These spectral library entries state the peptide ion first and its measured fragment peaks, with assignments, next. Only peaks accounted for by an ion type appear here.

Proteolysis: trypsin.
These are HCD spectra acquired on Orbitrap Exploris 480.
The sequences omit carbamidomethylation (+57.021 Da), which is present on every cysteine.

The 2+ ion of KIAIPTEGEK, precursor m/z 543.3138
129.102,8550 "y_1-H2O" | 130.086,372 "y_1-NH3" | 147.113,678 "y_1" | 157.134,231 "IA-CO internal" | 171.113,113 "PT-CO internal" | 181.097,133 "PT-H2O internal" |
185.128,308 "IA internal" | 199.108,174 "PT internal" | 214.192,417 "a_2" | 224.176,424 "b_2-H2O" | 225.160,432 "b_2-NH3" | 242.187,554 "b_2" |
258.145,132 "y_2-H2O" | 276.156,137 "y_2" | 285.229,176 "a_3" | 295.213,174 "b_3-H2O" | 296.197,341 "b_3-NH3" | 310.140,194 "PTE-H2O internal" |
313.223,345 "b_3" | 328.150,384 "PTE internal" | 333.177,1241 "y_3" | 385.172,236 "PTEG internal" | 398.312,892 "a_4" | 409.279,133 "b_4-NH3" |
426.307,508 "b_4" | 444.208,237 "y_4-H2O" | 462.217,588 "y_4" | 479.271,235 "y_9²⁺" | 514.214,1018 "PTEGE internal" | 545.256,146 "y_5-H2O" |
563.264,469 "y_5" | 642.309,739 "y_6-H2O" | 660.319,10000 "y_6" | 755.396,119 "y_7-H2O" | 773.403,1134 "y_7" | 826.431,312 "y_8-H2O" |
844.442,6172 "y_8" | 939.516,156 "b_9" | 957.525,1862 "y_9"
Conf.: almost certain, 99%

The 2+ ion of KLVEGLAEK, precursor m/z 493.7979
129.102,10000 "y_1-H2O" | 130.086,1747 "y_1-NH3" | 143.118,111 "GL-CO internal" | 147.113,3047 "y_1" | 171.113,121 "GL internal" | 173.092,179 "AE-CO internal" |
185.165,241 "LV-CO internal" | 187.071,125 "EG internal" | 201.087,333 "AE internal" | 201.123,203 "VE-CO internal" | 213.160,251 "LV internal" | 214.192,206 "a_2" |
224.176,399 "b_2-H2O" | 225.160,508 "b_2-NH3" | 229.119,129 "VE internal" | 242.150,139 "GLA internal" | 242.186,581 "b_2" | 258.145,787 "y_2-H2O" |
276.155,732 "y_2" | 286.139,337 "VEG internal" | 300.156,291 "EGL internal" | 313.260,127 "a_3" | 323.243,292 "b_3-H2O" | 324.227,136 "b_3-NH3" |
341.255,293 "b_3" | 347.192,1220 "y_3" | 371.192,434 "EGLA internal" | 399.224,391 "LVEG internal" | 442.265,135 "y_4-H2O" | 460.279,262 "y_4" |
470.299,142 "b_4" | 485.283,947 "parent-NH3²⁺" | 517.298,1309 "y_5" | 527.319,148 "b_5" | 612.408,145 "a_6" | 623.378,144 "b_6-NH3" |
628.331,407 "y_6-H2O" | 640.403,366 "b_6" | 646.340,1981 "y_6" | 683.446,129 "a_7" | 693.430,136 "b_7-H2O" | 711.440,514 "b_7" |
727.398,134 "y_7-H2O" | 745.409,4846 "y_7" | 840.480,458 "b_8" | 858.492,3262 "y_8"
Conf.: almost certain, 99%